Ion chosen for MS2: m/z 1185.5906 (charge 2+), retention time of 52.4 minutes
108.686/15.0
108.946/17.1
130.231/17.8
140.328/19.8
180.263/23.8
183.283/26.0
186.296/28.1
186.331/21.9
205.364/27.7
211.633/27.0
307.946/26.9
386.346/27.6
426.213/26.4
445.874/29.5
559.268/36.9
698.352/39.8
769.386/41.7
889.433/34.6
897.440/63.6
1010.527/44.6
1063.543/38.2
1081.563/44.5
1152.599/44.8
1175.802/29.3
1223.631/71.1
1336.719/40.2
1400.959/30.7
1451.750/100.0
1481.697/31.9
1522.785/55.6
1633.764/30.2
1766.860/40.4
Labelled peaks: 698.35 = y6, 769.39 = y7 +A, 897.44 = y8 +Q, 1010.53 = y9 +I, 1081.56 = y10 +A, 1152.60 = y11 +A, 1223.63 = y12 +A, 1336.72 = y13 +L, 1451.75 = y14 +D, 1522.79 = y15 +A, 559.27 = b6, 1063.54 = y10-H2O
Leading candidate: VVSSGETSTADLAAAIQASTSFTR (confidence 0.90)
Chemical formula: C99H164N28O39
Explained intensity: 54%
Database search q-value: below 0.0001
Observed mass: 2369.167 Da

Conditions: Derived from Prevotella intermedia ATCC 25611 = DSM 20706. Cells lysed and fractionated; SDS-PAGE into 12 gel segments, in-gel trypsin digestion; Dionex UHPLC with Orbitrap Fusion Lumos, FAIMS, HCD/CID/ETD/EThcD. Conditions of this sample: strain: ATCC 25611. Proteolysis was carried out with trypsin. Tandem mass spectra were obtained on Orbitrap Fusion Lumos.